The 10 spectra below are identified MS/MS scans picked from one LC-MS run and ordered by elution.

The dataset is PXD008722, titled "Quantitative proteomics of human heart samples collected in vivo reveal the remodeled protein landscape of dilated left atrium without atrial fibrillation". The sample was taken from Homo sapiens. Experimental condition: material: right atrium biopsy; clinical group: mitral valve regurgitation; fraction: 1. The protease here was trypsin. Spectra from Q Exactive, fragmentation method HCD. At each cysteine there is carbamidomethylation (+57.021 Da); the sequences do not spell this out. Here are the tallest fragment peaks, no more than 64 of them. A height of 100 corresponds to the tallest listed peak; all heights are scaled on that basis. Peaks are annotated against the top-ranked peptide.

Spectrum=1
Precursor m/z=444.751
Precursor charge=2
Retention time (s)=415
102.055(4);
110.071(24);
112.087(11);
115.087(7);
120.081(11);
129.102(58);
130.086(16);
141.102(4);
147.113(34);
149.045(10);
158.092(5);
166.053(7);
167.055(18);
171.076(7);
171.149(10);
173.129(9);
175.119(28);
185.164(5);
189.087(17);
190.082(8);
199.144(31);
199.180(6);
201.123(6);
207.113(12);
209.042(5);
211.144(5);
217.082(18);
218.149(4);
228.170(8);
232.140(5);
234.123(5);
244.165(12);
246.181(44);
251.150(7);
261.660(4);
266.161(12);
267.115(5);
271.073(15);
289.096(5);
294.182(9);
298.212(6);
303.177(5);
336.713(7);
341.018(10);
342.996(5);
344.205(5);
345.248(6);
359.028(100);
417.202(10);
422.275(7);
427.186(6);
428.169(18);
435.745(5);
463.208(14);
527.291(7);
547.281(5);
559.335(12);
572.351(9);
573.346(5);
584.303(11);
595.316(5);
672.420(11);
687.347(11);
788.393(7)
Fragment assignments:
102.06: immonium E
110.07: immonium H
120.08: immonium F
129.10: y1-H2O
130.09: y1-NH3
147.11: y1
189.09: a2
217.08: b2
294.18: y2
336.71: y5^2
422.28: y3
435.75: p-H2O^2
559.34: y4
595.32: b5
672.42: y5
Peptide matches: {"SELHKFK": "confident, 98%"}
From protein: Septin-8 (SEPTIN8, Q92599)
Protein positions: 194-200

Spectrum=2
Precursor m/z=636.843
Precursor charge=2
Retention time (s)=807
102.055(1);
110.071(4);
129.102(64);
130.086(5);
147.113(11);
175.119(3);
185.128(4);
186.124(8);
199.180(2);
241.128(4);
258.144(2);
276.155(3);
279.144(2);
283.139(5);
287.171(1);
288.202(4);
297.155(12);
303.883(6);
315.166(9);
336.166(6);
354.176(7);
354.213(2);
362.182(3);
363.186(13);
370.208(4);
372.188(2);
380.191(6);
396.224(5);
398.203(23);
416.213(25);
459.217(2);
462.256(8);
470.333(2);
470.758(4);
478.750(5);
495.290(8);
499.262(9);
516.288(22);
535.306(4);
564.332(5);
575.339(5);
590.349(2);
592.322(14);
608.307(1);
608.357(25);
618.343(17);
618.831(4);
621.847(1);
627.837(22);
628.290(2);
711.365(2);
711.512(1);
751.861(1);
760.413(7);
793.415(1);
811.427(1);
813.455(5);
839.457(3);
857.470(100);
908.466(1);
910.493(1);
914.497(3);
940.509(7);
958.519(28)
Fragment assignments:
102.06: a1
129.10: y1-H2O
130.09: y1-NH3
147.11: y1
186.12: internal-GK
258.14: y2-H2O
276.16: y2
283.14: internal-PGQ
287.17: a3
297.16: b3-H2O
315.17: b3
363.19: y3
396.22: internal-PGQI
398.20: b4-H2O
416.21: b4
462.26: y4
470.76: y9-H2O^2
495.29: internal-PGQIV
575.34: y5
627.84: p-H2O^2
760.41: y7
793.42: b8-H2O
811.43: b8
839.46: y8-H2O
857.47: y8
910.49: b9
940.51: y9-H2O
958.52: y9
Peptide matches: {"EGKTPGQIVSEK": "confident, 99%"}
From protein: Glutamyl-tRNA(Gln) amidotransferase subunit B, mitochondrial (GATB, O75879)
Protein positions: 479-490

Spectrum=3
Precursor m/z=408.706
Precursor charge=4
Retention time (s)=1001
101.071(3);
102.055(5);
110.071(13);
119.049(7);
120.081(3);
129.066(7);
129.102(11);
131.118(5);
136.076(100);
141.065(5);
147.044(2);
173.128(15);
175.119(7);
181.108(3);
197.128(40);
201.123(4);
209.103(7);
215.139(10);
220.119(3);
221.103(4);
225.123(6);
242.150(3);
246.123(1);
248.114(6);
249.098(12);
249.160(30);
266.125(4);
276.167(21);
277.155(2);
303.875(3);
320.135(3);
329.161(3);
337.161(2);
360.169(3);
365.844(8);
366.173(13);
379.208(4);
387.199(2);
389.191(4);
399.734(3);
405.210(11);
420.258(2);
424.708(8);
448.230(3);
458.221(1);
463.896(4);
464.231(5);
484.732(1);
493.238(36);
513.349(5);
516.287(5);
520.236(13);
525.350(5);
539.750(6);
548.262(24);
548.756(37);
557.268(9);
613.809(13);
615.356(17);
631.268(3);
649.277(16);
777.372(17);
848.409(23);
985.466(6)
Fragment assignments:
101.07: immonium Q
102.06: a1
110.07: immonium H
136.08: immonium Y
175.12: y1
181.11: internal-HA-CO
209.10: internal-HA
215.14: a2
225.12: b2-H2O
242.15: internal-IQ
249.16: internal-LY-CO
266.13: internal-QH
276.17: y2
277.16: internal-LY
329.16: y8^3
337.16: internal-QHA
379.21: internal-IQH
387.20: y3-H2O
389.19: y6^2
405.21: y3
424.71: y7^2
463.90: y11^3
464.23: y11^3 isotope
493.24: y8^2
520.24: y4
548.26: y9-H2O^2
548.76: y9-NH3^2
557.27: y9^2
613.81: y10^2
631.27: y5-H2O
649.28: y5
777.37: y6
848.41: y7
985.47: y8
Peptide matches: {"ELYIQHAKEDETR": "confident, 99%"}
From protein: Transcription factor A, mitochondrial (TFAM, Q00059)
Protein positions: 198-210

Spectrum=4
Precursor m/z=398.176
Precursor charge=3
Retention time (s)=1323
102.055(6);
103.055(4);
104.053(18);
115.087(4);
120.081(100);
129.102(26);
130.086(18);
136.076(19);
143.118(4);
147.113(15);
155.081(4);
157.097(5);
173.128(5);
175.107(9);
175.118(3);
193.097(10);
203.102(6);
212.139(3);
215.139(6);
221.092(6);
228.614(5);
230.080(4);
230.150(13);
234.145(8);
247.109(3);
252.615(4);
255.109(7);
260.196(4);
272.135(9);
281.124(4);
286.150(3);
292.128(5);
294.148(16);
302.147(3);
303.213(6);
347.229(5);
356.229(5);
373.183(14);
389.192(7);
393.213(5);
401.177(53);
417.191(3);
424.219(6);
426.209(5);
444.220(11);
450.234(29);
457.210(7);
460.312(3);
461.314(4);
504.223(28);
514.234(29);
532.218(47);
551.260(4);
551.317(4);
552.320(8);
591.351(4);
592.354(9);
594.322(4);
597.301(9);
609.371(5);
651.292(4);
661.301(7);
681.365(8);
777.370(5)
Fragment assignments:
102.06: immonium E
104.05: immonium M
120.08: immonium F
129.10: y1-H2O
130.09: y1-NH3
136.08: immonium Y
147.11: y1
193.10: internal-GY-CO
221.09: internal-GY
230.15: y2-CH4SO
255.11: b2-NH3
272.14: b2
286.15: internal-RE
294.15: y2
373.18: a3
393.21: y3-CH4SO
401.18: b3
417.19: internal-REM
450.23: y4-CH4SO
457.21: y3
504.22: a4
514.23: y4
532.22: b4
597.30: y5-CH4SO
661.30: y5
Peptide matches: {"DREMFGYM[+15.9949]K": "confident, 99%"}

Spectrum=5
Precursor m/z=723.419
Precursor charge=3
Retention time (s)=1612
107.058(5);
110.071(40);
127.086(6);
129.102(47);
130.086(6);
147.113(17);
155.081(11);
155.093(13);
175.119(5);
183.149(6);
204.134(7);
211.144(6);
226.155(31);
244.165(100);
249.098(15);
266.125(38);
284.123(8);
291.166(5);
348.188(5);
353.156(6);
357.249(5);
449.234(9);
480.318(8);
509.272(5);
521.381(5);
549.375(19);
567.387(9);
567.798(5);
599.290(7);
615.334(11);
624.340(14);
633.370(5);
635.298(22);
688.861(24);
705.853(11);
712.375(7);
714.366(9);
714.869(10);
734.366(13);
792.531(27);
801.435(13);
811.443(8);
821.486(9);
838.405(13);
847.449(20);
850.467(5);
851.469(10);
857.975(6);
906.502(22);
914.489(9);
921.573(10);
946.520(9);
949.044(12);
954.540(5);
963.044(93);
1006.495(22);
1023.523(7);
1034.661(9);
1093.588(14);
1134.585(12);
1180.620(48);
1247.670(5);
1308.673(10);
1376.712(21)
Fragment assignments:
127.09: a2
129.10: y1-H2O
130.09: y1-NH3
147.11: y1
155.08: b2
183.15: internal-PI-CO
211.14: internal-PI
226.16: y2-H2O
244.17: y2
284.12: b3
357.25: y3
549.38: internal-PKPII
567.39: y5
567.80: b11^2
615.33: b12-H2O^2
624.34: b12^2
688.86: b13^2
792.53: y7
801.44: b15^2
838.41: b8
906.50: b17^2
921.57: y8
954.54: b18-NH3^2
963.04: b18^2
1006.50: b10
1034.66: y9
1134.59: b11
1247.67: b12
1376.71: b13
Peptide matches: {"GPEPARETPAKLEPKPIIPK": "confident, 99%"}
From protein: Junctophilin-2 (JPH2, Q9BR39)
Protein positions: 611-630
Probable second peptide in the scan: HQSFVLVGETGSGK (2+, m/z 723.37): y2 204.13, b2 266.13, y3 291.17, y4 348.19, b3 353.16, y5 449.23, b5 599.29, y7 635.30, b6 712.38, y8 734.37, b7 811.44, y9 847.45, y10 946.52, y11 1093.59, y12 1180.62, y13 1308.67

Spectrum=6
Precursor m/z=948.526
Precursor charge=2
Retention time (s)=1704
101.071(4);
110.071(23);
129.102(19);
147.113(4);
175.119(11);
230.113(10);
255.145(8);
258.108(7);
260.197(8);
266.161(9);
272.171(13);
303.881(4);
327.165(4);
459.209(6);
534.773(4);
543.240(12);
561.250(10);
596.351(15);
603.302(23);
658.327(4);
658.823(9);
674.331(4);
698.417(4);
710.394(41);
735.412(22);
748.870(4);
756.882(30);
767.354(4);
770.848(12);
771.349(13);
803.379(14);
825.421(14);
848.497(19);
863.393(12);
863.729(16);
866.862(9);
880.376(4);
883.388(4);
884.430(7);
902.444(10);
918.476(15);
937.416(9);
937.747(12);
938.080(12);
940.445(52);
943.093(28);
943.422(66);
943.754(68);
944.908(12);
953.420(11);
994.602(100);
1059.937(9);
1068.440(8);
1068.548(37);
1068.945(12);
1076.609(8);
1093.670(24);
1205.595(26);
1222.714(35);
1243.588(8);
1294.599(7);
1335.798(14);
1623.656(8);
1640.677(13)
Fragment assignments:
110.07: immonium H
129.10: y1-H2O
147.11: y1
260.20: y2
327.17: b4-H2O
459.21: internal-SEIE
543.24: b6-H2O
561.25: b6
674.33: b7
698.42: y6
803.38: b8
884.43: b9-H2O
902.44: b9
994.60: y9
1093.67: y10
1222.71: y11
1335.80: y12
Peptide matches: {"LGSSSEIEVPAKTTHVLK": "fairly confident, 90%"}
From protein: MICOS complex subunit MIC27 (APOOL, Q6UXV4)
Protein positions: 201-218

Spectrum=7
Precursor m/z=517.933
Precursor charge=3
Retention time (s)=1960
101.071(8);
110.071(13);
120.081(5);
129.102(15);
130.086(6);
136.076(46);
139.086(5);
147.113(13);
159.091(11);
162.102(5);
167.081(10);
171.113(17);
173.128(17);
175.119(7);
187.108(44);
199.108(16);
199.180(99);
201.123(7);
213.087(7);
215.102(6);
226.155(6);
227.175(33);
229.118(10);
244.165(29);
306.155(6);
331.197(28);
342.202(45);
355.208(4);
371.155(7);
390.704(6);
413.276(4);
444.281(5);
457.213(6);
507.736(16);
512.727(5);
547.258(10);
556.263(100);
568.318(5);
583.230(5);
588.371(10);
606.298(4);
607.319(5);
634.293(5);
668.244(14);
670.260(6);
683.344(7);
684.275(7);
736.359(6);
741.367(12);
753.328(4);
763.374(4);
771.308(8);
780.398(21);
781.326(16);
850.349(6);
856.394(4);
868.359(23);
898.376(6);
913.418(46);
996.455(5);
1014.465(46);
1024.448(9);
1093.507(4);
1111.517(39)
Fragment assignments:
110.07: immonium H
129.10: y1-H2O
130.09: y1-NH3
147.11: y1
171.11: internal-PT-CO
173.13: internal-IS-CO
187.11: internal-DV-CO
199.11: internal-PT
199.18: a2
201.12: internal-IS
215.10: internal-DV
226.16: y2-H2O
227.18: b2
229.12: internal-LD
244.17: y2
331.20: y3
342.20: b3
371.16: internal-PTGD
444.28: y4
457.21: y8^2
507.74: y9^2
547.26: y10-H2O^2
556.26: y10^2
668.24: internal-PTGDCH
741.37: y6
856.39: y7
913.42: y8
996.46: y9-H2O
1014.47: y9
1093.51: y10-H2O
1111.52: y10
Peptide matches: {"LLDVPTGDCHISPK": "confident, 99%"}
From protein: Mitochondrial nucleoid-associated protein 1 (MTNAP1, Q9BSJ5)
Protein positions: 220-233

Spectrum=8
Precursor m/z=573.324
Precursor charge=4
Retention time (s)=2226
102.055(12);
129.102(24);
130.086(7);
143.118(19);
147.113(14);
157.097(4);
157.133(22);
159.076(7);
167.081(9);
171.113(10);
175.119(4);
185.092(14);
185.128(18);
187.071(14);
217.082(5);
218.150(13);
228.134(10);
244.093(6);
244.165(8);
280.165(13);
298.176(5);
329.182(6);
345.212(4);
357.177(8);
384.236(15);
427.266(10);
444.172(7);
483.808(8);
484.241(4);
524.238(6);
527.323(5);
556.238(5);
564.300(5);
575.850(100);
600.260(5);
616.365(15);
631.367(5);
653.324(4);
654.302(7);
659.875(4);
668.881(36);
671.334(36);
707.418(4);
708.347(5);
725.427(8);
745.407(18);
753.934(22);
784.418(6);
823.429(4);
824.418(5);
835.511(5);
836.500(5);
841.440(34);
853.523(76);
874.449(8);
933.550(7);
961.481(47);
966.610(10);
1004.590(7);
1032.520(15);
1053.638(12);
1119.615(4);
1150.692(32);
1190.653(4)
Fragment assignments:
102.06: immonium E
129.10: y1-H2O
130.09: y1-NH3
143.12: internal-IG-CO
147.11: y1
157.10: internal-PS-CO
159.08: internal-GE-CO
167.08: internal-PS-H2O
171.11: internal-IG
185.09: internal-PS
187.07: internal-GE
218.15: y2
228.13: internal-GIG
244.09: internal-EN
280.17: internal-PSL-H2O
298.18: internal-PSL
329.18: internal-KAE
357.18: internal-NEI
384.24: y11^3
427.27: y8^2
444.17: internal-AENE
483.81: y9^2
527.32: y10^2
575.85: y11^2
631.37: y12-H2O^2
653.32: b6-H2O
654.30: b6-NH3
659.88: y13-H2O^2
668.88: y13^2
671.33: b6
725.43: y14^2
753.93: y15^2
784.42: b7
823.43: b8-H2O
824.42: b8-NH3
835.51: y8-H2O
836.50: y8-NH3
841.44: b8
853.52: y8
966.61: y9
1053.64: y10
1150.69: y11
Peptide matches: {"VKAENEIGIGEPSLPSRPVVAK": "fairly confident, 90%"}
From protein: Titin (TTN, Q8WZ42)
Protein positions: 19397-19418

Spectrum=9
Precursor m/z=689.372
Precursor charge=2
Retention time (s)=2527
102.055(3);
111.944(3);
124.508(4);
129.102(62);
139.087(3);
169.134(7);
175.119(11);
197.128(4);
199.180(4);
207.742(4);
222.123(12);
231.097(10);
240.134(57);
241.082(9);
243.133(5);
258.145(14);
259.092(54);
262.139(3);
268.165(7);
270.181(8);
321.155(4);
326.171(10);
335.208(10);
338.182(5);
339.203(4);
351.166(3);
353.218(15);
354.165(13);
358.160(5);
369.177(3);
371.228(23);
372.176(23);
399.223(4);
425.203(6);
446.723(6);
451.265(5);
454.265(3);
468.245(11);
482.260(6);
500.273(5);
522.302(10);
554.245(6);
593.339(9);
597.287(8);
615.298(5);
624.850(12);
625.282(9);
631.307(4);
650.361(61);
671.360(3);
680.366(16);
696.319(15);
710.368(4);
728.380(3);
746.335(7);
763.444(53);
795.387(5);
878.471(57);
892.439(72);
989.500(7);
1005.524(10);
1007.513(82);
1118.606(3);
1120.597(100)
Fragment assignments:
102.06: a1
175.12: y1
240.13: b2-H2O
243.13: internal-LE
258.15: b2
321.16: y2-NH3
338.18: y2
353.22: b3-H2O
358.16: internal-LED
371.23: b3
451.27: y3
482.26: b4-H2O
500.27: b4
522.30: y4
593.34: y5
597.29: b5-H2O
615.30: b5
624.85: y11^2
650.36: y6
680.37: p-H2O^2
710.37: b6-H2O
728.38: b6
763.44: y7
878.47: y8
989.50: y9-H2O
1007.51: y9
1120.60: y10
Peptide matches: {"EKLEDLGAALYR": "confident, 99%"}
From protein: Inactive ADP-ribosyltransferase ARH2 (ADPRHL1, Q8NDY3)
Protein positions: 337-348
Probable second peptide in the scan: EEIIPVAAEYDK (2+, m/z 688.85): b2 259.09, y2 262.14, b3 372.18, y3 425.20, y4 554.25, y5 625.28, y6 696.32, y7 795.39, y8 892.44, y9 1005.52, y10 1118.61

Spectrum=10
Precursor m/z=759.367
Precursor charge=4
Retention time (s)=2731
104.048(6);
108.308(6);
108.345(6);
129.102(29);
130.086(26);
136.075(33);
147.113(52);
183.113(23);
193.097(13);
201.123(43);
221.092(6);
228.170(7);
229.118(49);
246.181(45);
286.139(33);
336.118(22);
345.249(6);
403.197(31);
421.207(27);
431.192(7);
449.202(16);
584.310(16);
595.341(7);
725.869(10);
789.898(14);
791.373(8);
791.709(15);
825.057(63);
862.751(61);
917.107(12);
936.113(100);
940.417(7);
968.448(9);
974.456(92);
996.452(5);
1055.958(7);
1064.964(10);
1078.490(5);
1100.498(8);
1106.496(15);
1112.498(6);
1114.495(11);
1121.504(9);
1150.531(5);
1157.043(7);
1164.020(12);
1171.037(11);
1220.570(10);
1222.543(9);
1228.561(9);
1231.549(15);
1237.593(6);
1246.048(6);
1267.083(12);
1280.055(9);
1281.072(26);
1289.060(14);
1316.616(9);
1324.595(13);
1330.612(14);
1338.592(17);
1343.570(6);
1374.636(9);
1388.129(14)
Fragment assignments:
129.10: y1-H2O
130.09: y1-NH3
136.08: immonium Y
147.11: y1
193.10: internal-GY-CO
201.12: a2
221.09: internal-GY
228.17: y2-H2O
229.12: b2
246.18: y2
286.14: b3
336.12: internal-DGY
345.25: y3
421.21: a4
431.19: b4-H2O
449.20: b4
584.31: y9^2
595.34: y5
725.87: y12^2
789.90: y13^2
791.37: y19^3
791.71: y19^3 isotope
825.06: y20^3
862.75: y21^3
917.11: y22^3
936.11: y23^3
974.46: y24^3
1228.56: y20-NH3^2
Peptide matches: {"IDGYITSYREEEQPADRWTEYSVVK": "confident, 99%"}
From protein: Titin (TTN, Q8WZ42)
Protein positions: 19757-19781